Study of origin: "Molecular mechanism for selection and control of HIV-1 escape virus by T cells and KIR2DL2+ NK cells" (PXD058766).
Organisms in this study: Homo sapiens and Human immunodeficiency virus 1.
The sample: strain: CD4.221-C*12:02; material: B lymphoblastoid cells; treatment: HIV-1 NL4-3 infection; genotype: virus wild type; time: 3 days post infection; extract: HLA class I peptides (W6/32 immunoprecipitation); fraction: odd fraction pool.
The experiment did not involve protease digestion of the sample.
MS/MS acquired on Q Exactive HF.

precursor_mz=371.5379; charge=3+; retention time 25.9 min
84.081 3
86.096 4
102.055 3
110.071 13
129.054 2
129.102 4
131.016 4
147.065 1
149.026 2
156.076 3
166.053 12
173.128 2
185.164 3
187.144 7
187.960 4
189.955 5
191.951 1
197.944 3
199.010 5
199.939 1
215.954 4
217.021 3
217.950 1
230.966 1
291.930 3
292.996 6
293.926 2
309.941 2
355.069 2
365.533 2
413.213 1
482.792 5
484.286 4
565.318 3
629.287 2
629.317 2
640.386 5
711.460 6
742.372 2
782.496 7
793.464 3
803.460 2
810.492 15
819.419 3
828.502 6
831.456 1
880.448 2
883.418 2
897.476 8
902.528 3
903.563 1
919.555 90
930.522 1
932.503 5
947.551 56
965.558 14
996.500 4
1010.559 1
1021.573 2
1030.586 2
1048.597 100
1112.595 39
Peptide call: VIRDRVAHM[Oxidation]
Confidence: firm, 99%
Formula: C46H81N17O13S; Mass error: -0.2 ppm; Share of listed intensity explained: 53%; Backbone bonds with an ion: 4 of 8; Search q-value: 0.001; Taxon: Homo sapiens; Precursor neutral mass: 1111.592 Da
Peak labels: 86.096 imm L/I, 102.055 y1-CH4SO, 110.071 imm H, 166.053 y1, 185.164 a2, 365.533 parent-H2O(3+), 484.286 b4, 565.318 y5-CH4SO, 629.317 y5, 640.386 b5, 782.496 a7, 793.464 b7-NH3, 810.492 b7, 883.418 y7-NH3, 919.555 a8, 930.522 b8-NH3, 947.551 b8, 996.500 y8-NH3, 1112.595 parent